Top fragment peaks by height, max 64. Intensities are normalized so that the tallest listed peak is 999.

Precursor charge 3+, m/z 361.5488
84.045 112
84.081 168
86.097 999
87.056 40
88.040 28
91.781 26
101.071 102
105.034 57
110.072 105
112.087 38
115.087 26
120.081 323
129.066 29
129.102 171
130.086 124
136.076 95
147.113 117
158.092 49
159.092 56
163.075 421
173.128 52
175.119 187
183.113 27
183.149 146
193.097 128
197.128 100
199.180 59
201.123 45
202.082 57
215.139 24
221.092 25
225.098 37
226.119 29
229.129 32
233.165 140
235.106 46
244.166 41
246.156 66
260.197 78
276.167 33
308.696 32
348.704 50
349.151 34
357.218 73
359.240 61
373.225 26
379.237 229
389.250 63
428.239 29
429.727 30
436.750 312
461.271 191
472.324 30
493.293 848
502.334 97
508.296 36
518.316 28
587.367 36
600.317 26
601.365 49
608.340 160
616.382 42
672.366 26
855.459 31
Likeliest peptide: PLDRELIAR - 99%
PTMs: none
Elemental formula: C47H83N15O14
Share of listed intensity explained: 46%
Residues whose order the peaks leave open: none
Peaks accounted for:
175.119  y1
246.156  y2
359.240  y3
472.324  y4
601.365  y5
379.237  y6^2
436.750  y7^2
493.293  y8^2
158.092  y1-NH3
229.129  y2-NH3
428.239  y7-NH3^2
183.149  a2
84.045  imm(E-H2O)
86.097  imm(L/I)
88.040  imm(D)
112.087  imm(R-NH3)

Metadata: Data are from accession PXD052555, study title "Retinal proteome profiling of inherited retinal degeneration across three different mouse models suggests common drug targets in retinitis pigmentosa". The biological material was derived from Mus musculus. The proteins were cleaved with trypsin. Instrument = Q Exactive; fragmentation = HCD.